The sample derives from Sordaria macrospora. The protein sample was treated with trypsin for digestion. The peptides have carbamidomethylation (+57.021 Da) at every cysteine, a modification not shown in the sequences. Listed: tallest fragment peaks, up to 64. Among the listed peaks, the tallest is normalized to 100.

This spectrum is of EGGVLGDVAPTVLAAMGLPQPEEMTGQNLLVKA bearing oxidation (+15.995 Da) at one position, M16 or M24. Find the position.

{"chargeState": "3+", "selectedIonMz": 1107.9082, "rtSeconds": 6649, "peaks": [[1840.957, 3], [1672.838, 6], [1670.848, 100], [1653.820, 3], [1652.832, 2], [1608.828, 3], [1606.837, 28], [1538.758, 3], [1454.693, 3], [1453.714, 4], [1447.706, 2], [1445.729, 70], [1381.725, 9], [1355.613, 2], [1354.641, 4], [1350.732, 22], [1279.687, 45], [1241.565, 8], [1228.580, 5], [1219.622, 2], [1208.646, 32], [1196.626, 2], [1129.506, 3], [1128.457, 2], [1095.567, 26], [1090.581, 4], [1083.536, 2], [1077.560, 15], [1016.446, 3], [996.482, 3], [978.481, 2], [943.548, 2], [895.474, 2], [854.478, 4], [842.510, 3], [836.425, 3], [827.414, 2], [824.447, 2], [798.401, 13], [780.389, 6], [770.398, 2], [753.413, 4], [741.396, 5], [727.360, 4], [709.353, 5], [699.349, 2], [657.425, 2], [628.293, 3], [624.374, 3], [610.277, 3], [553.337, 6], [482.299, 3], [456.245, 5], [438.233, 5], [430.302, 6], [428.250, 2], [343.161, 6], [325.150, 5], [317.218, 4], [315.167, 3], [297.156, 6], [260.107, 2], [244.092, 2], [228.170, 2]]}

Putting the modification on M24 matches y10 at 1090.581, y13 at 1445.729 and y15 at 1670.848; putting it on M16 does not. M24 is the modified position, so the peptide reads EGGVLGDVAPTVLAAMGLPQPEEM[Oxidation]TGQNLLVKA.

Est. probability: 99%
Interpreted peaks: 228.170 [internal VK], 244.092 [b3], 260.107 [internal AMG], 315.167 [a4], 317.218 [y3], 325.150 [b4-H2O], 343.161 [b4], 428.250 [a5], 430.302 [y4], 438.233 [b5-H2O], 456.245 [b5], 482.299 [internal PTVLA], 553.337 [internal PTVLAA], 610.277 [b7-H2O], 628.293 [b7], 657.425 [y6], 709.353 [b8-H2O], 727.360 [b8], 770.398 [a9], 780.389 [b9-H2O], 798.401 [b9], 827.414 [y15-NH3(2+)], 842.510 [y8], 943.548 [y9], 978.481 [b11-H2O], 996.482 [b11], 1077.560 [b12-H2O], 1090.581 [y10], 1095.567 [b12], 1208.646 [b13], 1219.622 [y11], 1279.687 [b14], 1350.732 [b15], 1381.725 [y13-CH4SO], 1445.729 [y13], 1606.837 [y15-CH4SO], 1652.832 [y15-H2O], 1653.820 [y15-NH3], 1670.848 [y15], 1840.957 [y17]